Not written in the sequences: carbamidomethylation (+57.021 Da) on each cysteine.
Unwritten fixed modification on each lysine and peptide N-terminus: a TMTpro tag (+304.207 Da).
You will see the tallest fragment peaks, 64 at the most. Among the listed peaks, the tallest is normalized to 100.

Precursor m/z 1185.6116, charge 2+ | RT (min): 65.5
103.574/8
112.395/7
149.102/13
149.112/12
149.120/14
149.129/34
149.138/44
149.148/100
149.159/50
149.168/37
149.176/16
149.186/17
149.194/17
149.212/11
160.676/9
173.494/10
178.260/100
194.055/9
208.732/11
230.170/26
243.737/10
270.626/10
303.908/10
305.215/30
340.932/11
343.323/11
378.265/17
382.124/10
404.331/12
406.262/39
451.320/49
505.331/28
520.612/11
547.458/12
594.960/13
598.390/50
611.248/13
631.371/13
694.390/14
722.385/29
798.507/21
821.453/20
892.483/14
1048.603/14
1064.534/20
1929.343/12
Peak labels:
598.390: y2
451.320: y1
406.262: b1
305.215: whole tag
722.385: b4
505.331: b2
798.507: y4
821.453: b5
1064.534: b8
378.265: a1
1048.603: y6
694.390: a4
892.483: b6
Call: TVGCVAGDEESYTVFK (99%)
Formula: C92[13C]14H166N20[15N]4O34S
Monoisotopic mass: 2369.2070 Da
Precursor error: +0.7 ppm
Explained intensity: 33%
Bond coverage: 10 of 15
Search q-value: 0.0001
Taxon: Mus musculus
Precursor neutral mass: 2369.209 Da

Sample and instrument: Species of origin: Mus musculus. Recorded for this sample: material: heart. The peptides come from proteins digested with trypsin. Fragment spectra were generated by HCD and measured on Orbitrap Fusion Lumos.